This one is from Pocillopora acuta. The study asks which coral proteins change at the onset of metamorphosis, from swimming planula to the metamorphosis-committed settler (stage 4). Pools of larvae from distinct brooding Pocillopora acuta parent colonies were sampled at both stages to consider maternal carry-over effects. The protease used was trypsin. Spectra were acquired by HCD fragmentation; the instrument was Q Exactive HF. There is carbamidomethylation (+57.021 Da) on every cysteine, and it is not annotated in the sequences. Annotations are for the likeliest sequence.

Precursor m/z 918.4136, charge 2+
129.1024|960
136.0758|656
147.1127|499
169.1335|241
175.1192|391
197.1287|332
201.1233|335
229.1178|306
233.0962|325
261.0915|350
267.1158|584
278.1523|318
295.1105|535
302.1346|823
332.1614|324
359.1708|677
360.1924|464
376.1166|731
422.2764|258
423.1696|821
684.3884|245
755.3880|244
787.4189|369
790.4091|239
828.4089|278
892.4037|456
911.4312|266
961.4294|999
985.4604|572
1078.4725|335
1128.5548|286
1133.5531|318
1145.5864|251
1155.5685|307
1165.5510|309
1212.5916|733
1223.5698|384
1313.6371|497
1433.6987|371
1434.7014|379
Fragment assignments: y(1)-H2O+ (129.10); y(1)+ (147.11); a(2)+ (233.10); b(2)+ (261.09); b(3)+ (376.12); y(3)+ (422.28); y(8)+ (985.46); y(10)+ (1155.57); y(11)+ (1212.59); y(12)+ (1313.64)
Candidates: {"MEDFTGGLGEDFDFKK": 0.99}
PTMs: none
Formula: C82H118N18O28S
Monoisotopic mass: 1834.8084 Da
Share of listed intensity explained: 29%
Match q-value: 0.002
Peptide ends: one end was not made by the enzyme
Order not shown by the fragments: M1-E2, G7-L8, G9-D13, F14-K15